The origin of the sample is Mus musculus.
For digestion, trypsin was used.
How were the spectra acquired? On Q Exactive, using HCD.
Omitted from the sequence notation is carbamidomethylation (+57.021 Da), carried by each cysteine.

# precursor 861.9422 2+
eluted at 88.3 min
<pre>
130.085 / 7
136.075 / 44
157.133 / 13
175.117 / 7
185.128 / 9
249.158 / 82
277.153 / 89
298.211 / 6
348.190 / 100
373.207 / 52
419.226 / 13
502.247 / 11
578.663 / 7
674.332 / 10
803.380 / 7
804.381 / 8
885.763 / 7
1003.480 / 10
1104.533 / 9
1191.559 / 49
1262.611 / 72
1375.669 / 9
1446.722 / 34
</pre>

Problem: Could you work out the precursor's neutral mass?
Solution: Take the m/z, subtract 1.00728, multiply what remains by 2, and you get 1721.870 Da.

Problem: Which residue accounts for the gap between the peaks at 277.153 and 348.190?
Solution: Gap 71.037: alanine (A), residue mass 71.037.

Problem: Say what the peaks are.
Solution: 130.085 y1-NH3 | 136.075 imm. Y | 157.133 internal-IA-CO | 185.128 internal-IA | 249.158 a2 | 277.153 b2 | 298.211 internal-IAI | 348.190 b3 | 373.207 y3 | 502.247 y4 | 674.332 y6 | 803.380 y7 | 1003.480 y9 | 1104.533 y10 | 1191.559 y11 | 1262.611 y12 | 1375.669 y13 | 1446.722 y14

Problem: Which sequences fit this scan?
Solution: YIAIASTTVETAEPEK - very high, 99%

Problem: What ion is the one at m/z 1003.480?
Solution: At m/z 1003.480: y9, corresponding to the last 9 residues (TVETAEPEK), charge 1+.

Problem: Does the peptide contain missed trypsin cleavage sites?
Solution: No, none.

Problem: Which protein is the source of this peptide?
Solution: Rab GDP dissociation inhibitor alpha (Gdi1, P50396), residues 349 to 364.

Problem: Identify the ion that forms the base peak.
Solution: m/z 348.190 is b3: the first 3 residues (YIA), charge 1+.